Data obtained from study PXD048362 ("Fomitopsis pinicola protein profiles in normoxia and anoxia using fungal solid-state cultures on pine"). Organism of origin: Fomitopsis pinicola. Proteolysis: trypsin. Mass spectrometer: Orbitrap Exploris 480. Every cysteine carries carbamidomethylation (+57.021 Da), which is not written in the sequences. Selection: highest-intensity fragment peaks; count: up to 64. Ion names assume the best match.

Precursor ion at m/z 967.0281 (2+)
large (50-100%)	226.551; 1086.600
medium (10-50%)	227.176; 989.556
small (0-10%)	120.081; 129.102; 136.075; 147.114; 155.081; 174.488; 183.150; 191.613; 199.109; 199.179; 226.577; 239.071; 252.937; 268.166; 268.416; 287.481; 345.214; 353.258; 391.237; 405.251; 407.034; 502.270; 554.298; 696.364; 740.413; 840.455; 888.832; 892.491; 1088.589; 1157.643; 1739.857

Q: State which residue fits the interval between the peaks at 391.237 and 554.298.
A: Between the peaks lies a gap of 163.061, matching tyrosine (Y), for which the residue mass is 163.063.

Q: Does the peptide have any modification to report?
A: The answer is no.

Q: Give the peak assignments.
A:
147.11 → y1
391.24 → y3
554.30 → y4
892.49 → y7
989.56 → y8
1086.60 → y9
1157.64 → y10
227.18 → b2
129.10 → y1-18
199.18 → a2
405.25 → int(PPPL)
502.27 → int(PLQY)
120.08 → immonium F
136.08 → immonium Y

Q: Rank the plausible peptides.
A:
* ILVDSTFAPPPLQYPFK	99%

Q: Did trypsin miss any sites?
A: No site was missed.